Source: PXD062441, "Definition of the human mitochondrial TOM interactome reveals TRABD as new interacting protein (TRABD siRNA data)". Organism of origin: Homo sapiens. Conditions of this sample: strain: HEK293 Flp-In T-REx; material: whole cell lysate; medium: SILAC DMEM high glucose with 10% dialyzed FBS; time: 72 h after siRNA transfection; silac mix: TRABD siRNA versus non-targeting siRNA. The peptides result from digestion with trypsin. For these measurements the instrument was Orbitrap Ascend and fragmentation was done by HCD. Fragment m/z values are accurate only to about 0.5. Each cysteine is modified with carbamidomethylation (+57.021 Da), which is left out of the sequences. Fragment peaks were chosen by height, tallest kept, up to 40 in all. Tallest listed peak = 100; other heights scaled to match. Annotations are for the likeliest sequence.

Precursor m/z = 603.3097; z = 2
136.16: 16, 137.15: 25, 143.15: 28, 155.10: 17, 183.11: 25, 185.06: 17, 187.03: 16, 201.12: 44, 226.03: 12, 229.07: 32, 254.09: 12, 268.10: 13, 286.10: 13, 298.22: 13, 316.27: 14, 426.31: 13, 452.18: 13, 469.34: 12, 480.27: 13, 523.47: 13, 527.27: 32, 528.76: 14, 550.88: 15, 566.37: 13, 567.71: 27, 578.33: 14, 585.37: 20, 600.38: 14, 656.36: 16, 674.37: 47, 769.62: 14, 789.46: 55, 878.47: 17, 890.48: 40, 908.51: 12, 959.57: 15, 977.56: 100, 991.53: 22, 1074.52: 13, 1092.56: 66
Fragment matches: 155.10 [y1]; 268.10 [y2]; 426.31 [y4]; 527.27 [y5]; 674.37 [y6]; 789.46 [y7]; 890.48 [y8]; 977.56 [y9]; 1092.56 [y10]; 229.07 [b2]; 316.27 [b3]; 137.15 [y1-H2O]; 656.36 [y6-H2O]; 959.57 [y9-H2O]; 480.27 [y9-H2O++]; 1074.52 [y10-H2O]; 298.22 [b3-H2O]; 201.12 [a2]
Match: LDSTDFTGTIK(+8.01)
Probability: 99%
PTMs: a heavy SILAC label on K11
Chemical formula: C46[13C]6H84N10[15N]2O20
Precursor mass error: -1.5 ppm
Intensity explained: 61%
Bond coverage: 9 of 10
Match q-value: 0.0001
Protein: Transferrin receptor protein 1 (TFRC, P02786)
Residues: 135-145
Organism: Homo sapiens
Neutral mass: 1204.605 Da